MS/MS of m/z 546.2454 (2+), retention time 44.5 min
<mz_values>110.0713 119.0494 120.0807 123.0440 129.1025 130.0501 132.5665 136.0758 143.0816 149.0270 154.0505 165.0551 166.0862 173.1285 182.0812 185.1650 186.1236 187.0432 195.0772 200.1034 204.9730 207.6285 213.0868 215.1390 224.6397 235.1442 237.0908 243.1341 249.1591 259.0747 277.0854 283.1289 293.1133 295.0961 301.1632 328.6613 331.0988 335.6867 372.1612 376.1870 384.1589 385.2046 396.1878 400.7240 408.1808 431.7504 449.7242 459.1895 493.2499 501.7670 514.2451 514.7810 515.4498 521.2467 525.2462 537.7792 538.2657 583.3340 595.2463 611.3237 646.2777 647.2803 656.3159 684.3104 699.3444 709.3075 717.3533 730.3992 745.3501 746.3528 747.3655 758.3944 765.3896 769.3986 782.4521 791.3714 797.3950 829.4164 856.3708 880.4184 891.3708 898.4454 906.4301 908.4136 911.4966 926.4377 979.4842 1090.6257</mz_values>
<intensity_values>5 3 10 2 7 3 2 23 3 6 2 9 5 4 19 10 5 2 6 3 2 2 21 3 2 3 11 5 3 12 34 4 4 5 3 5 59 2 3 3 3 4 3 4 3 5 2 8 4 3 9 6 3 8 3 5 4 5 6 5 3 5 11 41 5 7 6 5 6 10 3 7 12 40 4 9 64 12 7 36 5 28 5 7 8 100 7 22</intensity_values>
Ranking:
  SGRGYYLEM[+15.9949]	0.99
Mods: oxidation on M9
Chemical formula: C47H70N12O16S
Calculated monoisotopic mass: 1090.4753 Da
Precursor mass error: +0.8 ppm
Matched intensity: 43%
Bond coverage: 5 of 8
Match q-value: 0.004
Observed mass: 1090.476 Da
Order taken from the database: S1-R3, G4-Y5
Assigned peaks: imm Y (136.0758) | y2-18 (277.0854) | y2 (295.0961) | b3 (301.1632) | int. GYY (384.1589) | y3 (408.1808) | a5 (493.2499) | prec-64(2+) (514.2451) | b5 (521.2467) | a6 (656.3159) | b6 (684.3104) | a7 (769.3986) | b7 (797.3950) | a8 (898.4454) | b8 (926.4377)

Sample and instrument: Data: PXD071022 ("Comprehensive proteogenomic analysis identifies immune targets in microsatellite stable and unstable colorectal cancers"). The sample comes from Homo sapiens. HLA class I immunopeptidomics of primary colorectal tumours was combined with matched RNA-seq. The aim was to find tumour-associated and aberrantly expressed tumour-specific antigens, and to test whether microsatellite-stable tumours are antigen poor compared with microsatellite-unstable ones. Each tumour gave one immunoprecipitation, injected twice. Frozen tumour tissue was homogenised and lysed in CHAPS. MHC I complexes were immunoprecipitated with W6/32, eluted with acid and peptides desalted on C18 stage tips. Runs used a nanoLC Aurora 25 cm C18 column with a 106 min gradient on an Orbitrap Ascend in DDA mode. Sample details: material: primary tumor tissue (colon); clinical group: colorectal adenocarcinoma; extract: HLA class I peptides (W6/32 immunoprecipitation). No protease digestion was performed before the peptides were measured. Recorded on Orbitrap Ascend.